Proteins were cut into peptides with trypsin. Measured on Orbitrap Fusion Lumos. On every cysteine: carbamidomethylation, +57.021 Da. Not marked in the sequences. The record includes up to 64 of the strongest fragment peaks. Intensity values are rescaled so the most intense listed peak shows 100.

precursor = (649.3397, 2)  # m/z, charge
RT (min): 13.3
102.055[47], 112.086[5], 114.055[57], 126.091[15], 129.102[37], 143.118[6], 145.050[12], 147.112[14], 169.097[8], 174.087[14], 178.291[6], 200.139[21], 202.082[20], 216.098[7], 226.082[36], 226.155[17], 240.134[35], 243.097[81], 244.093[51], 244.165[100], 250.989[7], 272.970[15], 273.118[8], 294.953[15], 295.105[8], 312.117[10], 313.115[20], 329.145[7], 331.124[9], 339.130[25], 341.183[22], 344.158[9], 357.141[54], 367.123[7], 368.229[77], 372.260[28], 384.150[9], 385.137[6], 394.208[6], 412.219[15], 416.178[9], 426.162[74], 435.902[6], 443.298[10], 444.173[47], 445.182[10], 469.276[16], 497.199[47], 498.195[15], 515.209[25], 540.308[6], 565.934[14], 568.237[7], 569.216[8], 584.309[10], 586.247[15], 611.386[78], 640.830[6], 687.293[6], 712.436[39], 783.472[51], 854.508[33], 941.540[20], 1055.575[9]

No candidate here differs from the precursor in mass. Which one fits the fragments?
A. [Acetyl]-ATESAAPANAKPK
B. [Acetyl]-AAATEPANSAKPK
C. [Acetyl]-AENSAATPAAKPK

Option C: [Acetyl]-AENSAATPAAKPK.

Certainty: confident, 99%
Labelled peaks: 102.055 is E immonium | 114.055 is b1 | 129.102 is y1-H2O | 147.112 is y1 | 169.097 is internal-PA | 174.087 is internal-NS-CO | 200.139 is internal-AK | 202.082 is internal-NS | 216.098 is internal-EN-CO | 226.082 is internal-EN-H2O | 226.155 is y2-H2O | 240.134 is internal-PAA | 243.097 is b2 | 244.093 is internal-EN | 244.165 is y2 | 273.118 is internal-NSA | 313.115 is internal-ENS-H2O | 329.145 is a3 | 331.124 is internal-ENS | 339.130 is b3-H2O | 341.183 is internal-AATP | 344.158 is internal-NSAA | 357.141 is b3 | 368.229 is internal-PAAK | 372.260 is y3 | 416.178 is a4 | 426.162 is b4-H2O | 443.298 is y4 | 444.173 is b4 | 497.199 is b5-H2O | 515.209 is b5 | 568.237 is b6-H2O | 569.216 is b6-NH3 | 584.309 is y12-NH3 2+ | 586.247 is b6 | 611.386 is y6 | 640.830 is precursor-NH3 2+ | 687.293 is b7 | 712.436 is y7 | 783.472 is y8 | 854.508 is y9 | 941.540 is y10 | 1055.575 is y11